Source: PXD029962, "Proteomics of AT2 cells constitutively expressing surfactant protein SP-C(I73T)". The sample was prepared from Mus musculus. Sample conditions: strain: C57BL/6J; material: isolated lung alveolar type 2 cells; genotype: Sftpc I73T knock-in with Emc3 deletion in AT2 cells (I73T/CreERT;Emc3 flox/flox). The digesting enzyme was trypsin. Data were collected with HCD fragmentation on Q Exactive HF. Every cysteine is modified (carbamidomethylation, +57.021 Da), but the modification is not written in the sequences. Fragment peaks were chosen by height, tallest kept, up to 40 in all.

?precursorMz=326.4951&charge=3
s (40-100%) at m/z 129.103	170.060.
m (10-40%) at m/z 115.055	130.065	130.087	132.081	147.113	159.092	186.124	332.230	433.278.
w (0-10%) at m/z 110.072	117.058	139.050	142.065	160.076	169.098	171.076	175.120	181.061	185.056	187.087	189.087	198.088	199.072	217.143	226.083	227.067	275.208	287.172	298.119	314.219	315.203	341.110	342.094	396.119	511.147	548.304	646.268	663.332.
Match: WQDDTGKK
Posterior probability: 99%
Modifications: none | Monoisotopic mass: 976.4614 Da | Precursor mass error: +2.1 ppm | Intensity explained: 40% | Bond coverage: 6 of 7 | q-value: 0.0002 | Species: Mus musculus | Observed mass: 976.463 Da
What each peak is:
| m/z | ion |
|---|---|
| 129.103 | y1-H2O |
| 159.092 | W immonium |
| 130.087 | y1-NH3 |
| 147.113 | y1 |
| 332.230 | y3 |
| 433.278 | y4 |
| 275.208 | y2 |
| 298.119 | b2-NH3 |
| 548.304 | y5 |
| 287.172 | internal TGK |
| 217.143 | y4++ |
| 315.203 | y3-NH3 |
| 663.332 | y6 |
| 314.219 | y3-H2O |